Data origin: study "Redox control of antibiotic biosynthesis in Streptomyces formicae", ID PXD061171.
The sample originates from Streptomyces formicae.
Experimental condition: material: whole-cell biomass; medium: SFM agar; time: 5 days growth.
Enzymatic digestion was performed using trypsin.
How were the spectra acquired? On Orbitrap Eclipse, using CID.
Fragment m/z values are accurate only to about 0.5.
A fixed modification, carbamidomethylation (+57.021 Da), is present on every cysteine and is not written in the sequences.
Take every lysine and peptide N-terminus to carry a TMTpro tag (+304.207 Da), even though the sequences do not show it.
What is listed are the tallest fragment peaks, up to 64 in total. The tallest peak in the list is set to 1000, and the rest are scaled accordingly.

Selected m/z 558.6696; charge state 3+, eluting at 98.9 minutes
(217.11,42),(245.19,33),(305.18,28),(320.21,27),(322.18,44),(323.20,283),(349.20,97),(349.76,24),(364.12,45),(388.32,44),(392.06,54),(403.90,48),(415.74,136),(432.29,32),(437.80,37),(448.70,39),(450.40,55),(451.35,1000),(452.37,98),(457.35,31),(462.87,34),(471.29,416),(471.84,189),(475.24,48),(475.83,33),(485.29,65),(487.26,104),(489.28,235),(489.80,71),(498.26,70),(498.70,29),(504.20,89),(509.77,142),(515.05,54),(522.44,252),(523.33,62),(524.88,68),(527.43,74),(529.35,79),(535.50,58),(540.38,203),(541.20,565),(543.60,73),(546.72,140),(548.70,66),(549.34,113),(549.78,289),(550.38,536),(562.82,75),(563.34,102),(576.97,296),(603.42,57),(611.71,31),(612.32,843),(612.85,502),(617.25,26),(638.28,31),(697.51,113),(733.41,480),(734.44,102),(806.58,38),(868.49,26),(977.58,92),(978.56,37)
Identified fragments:
451.35  y1
612.32  b8^2
550.38  y2
733.41  b4
471.29  y5^2
489.28  b6^2
415.74  b5^2
697.51  y3
487.26  b2-18
734.44  b4+i
452.37  y1+i
349.20  y3^2
977.58  b6
562.82  b7^2
978.56  b6+i
Proposed peptides:
1. LSPMPFFVK: 0.99
Elemental formula: C69[13C]14H130N12[15N]4O17S; Explained intensity: 47%; Backbone bonds with an ion: 5 of 8; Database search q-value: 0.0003; Order not fixed by the main ion series: L1-M4